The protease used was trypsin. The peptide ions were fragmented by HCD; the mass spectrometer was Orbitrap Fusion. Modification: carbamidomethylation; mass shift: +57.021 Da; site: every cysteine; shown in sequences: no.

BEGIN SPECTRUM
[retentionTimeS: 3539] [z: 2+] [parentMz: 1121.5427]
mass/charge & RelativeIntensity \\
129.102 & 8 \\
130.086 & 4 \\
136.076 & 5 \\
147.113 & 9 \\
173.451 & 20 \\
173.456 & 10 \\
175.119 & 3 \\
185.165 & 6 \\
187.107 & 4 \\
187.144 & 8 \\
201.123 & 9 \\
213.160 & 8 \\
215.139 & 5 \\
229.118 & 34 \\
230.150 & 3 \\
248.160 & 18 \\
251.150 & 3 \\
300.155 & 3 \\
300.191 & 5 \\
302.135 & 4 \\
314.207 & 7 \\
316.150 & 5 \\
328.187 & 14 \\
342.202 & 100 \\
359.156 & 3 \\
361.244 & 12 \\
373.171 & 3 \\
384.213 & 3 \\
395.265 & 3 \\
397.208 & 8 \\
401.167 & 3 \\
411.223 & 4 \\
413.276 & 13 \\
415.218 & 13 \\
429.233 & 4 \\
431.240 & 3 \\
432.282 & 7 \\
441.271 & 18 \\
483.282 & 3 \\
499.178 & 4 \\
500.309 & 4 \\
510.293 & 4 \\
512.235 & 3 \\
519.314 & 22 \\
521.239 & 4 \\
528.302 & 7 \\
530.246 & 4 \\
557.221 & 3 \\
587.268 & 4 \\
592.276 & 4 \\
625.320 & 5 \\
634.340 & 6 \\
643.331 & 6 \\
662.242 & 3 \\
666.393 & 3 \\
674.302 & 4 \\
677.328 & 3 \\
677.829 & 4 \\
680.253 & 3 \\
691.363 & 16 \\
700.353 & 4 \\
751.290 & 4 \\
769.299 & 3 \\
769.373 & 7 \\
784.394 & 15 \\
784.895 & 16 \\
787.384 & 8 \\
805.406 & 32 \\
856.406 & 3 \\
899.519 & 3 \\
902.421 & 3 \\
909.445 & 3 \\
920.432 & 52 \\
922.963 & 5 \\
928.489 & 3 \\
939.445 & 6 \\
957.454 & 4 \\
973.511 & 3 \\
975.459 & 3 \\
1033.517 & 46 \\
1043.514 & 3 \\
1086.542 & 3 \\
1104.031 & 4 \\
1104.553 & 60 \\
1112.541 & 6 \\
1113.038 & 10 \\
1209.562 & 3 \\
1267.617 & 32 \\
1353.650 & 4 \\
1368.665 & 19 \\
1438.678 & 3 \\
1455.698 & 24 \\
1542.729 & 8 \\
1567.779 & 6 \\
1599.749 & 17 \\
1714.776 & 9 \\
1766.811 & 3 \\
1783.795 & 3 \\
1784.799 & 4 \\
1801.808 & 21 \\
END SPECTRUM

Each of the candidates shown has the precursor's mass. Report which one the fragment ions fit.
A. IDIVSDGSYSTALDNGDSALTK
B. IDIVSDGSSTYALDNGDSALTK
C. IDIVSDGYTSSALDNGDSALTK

B; IDIVSDGSSTYALDNGDSALTK. Matched b and y ions per candidate: 24 for A, 27 for B and 22 for C.

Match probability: 99%
Peak assignments: {"129.102": "y1-H2O", "130.086": "y1-NH3", "136.076": "imm Y", "147.113": "y1", "185.165": "internal IV-CO", "187.107": "internal VS", "187.144": "internal LT-CO", "201.123": "a2", "213.160": "internal IV", "215.139": "internal LT", "229.118": "b2", "230.150": "y2-H2O", "248.160": "y2", "300.155": "internal ALD", "300.191": "internal IVS", "302.135": "internal VSD", "314.207": "a3", "328.187": "internal DIV", "342.202": "b3", "359.156": "internal VSDG", "361.244": "y3", "413.276": "a4", "415.218": "internal DIVS", "432.282": "y4", "441.271": "b4", "500.309": "a5", "510.293": "b5-H2O", "519.314": "y5", "528.302": "b5", "625.320": "b6-H2O", "634.340": "y6", "643.331": "b6", "691.363": "y7", "700.353": "b7", "769.373": "b8-H2O", "787.384": "b8", "805.406": "y8", "856.406": "b9-H2O", "902.421": "y9-H2O", "920.432": "y9", "957.454": "b10-H2O", "975.459": "b10", "1033.517": "y10", "1086.542": "y11-H2O", "1104.553": "y11", "1112.541": "prec-H2O²⁺", "1113.038": "prec-H2O²⁺+i", "1209.562": "b12", "1267.617": "y12", "1368.665": "y13", "1438.678": "y14-NH3", "1455.698": "y14", "1542.729": "y15", "1599.749": "y16", "1714.776": "y17", "1783.795": "y18-H2O", "1784.799": "y18-H2O+i", "1801.808": "y18"}